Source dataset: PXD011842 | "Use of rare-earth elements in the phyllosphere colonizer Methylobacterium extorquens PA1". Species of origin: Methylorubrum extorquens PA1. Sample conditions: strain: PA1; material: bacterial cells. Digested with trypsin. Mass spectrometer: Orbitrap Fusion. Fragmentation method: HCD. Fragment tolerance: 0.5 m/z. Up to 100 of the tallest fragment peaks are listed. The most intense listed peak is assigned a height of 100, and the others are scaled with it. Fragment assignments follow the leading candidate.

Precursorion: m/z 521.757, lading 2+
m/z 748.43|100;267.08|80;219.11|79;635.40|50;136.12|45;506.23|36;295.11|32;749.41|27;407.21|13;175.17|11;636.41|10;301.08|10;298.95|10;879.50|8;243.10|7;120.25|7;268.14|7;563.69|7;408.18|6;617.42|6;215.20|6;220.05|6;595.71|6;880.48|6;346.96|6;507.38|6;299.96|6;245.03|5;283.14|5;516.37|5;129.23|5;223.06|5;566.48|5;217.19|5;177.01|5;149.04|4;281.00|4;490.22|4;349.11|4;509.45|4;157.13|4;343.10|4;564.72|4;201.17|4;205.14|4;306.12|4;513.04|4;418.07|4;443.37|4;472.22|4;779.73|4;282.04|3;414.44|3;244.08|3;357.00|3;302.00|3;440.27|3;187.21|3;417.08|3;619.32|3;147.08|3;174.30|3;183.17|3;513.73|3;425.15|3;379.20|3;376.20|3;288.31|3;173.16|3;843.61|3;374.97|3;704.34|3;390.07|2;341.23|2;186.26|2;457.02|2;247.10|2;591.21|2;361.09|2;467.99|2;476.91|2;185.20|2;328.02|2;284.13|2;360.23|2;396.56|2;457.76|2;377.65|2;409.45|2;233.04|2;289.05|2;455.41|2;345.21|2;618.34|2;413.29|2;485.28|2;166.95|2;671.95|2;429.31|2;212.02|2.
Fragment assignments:
  175.17 y1
  306.12 y2
  407.21 y3
  506.23 y4
  635.40 y5
  748.43 y6
  879.50 y7
  295.11 b2
  157.13 y1-H2O
  267.08 a2
  507.38 y4 13C
  749.41 y6 13C
  880.48 y7 13C
Possible identities: {"YMLEVTMR": "confident, 99%"}
Modified residues: none | Monoisotopic mass: 1041.4987 Da | Matched intensity: 46% | Bond coverage: 7 of 7 | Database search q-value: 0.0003 | Measured neutral mass: 1041.499 Da | Order taken from the database: none